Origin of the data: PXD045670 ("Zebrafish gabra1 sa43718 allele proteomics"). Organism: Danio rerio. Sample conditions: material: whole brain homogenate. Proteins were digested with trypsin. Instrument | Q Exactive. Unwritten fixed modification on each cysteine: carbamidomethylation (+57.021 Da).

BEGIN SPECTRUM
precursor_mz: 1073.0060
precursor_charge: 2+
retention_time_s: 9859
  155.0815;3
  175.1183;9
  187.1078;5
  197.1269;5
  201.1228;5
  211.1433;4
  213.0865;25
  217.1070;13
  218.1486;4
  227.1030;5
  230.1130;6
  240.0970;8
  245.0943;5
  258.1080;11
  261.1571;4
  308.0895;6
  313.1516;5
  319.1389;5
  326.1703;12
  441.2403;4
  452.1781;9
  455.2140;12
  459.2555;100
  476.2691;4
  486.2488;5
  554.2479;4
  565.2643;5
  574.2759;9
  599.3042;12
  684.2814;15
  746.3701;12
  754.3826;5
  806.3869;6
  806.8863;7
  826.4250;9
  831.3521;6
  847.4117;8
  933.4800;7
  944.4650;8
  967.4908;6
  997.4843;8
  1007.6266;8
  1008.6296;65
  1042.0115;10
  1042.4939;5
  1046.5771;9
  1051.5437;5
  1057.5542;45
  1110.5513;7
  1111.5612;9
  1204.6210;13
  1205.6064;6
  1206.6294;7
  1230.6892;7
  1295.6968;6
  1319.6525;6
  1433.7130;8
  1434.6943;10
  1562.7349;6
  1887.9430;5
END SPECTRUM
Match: EQPDLENDFPLTTADPGSAK
Conf.: very high
Lower-ranked matches: none
PTMs: none
Chemical formula: C92H141N23O36
Calculated mass: 2143.9910 Da
Error: +3.0 ppm
Intensity explained: 56%
Bond coverage: 11 of 19
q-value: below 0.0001
From protein: Zinc finger MYM-type protein 4 isoform X1 (si:ch211-266o15.1, A0AC58HQT1)
Position in protein: 1083-1102
Measured neutral mass: 2143.997 Da
Peak labels: 155.0815 = internal PG, 201.1228 = y2-NH3, 211.1433 = internal PL, 213.0865 = internal PD, 218.1486 = y2, 230.1130 = a2, 240.0970 = b2-H2O, 258.1080 = b2, 313.1516 = internal PGSA, 326.1703 = internal PDL, 441.2403 = y5-H2O, 452.1781 = b4-H2O, 455.2140 = internal PDLE, 459.2555 = y5, 565.2643 = b5-H2O, 574.2759 = y6, 599.3042 = internal PLTTAD, 684.2814 = internal PDLEND, 746.3701 = y8, 847.4117 = y9, 944.4650 = y18++, 1057.5542 = y11, 1204.6210 = y12, 1319.6525 = y13, 1433.7130 = y14, 1562.7349 = y15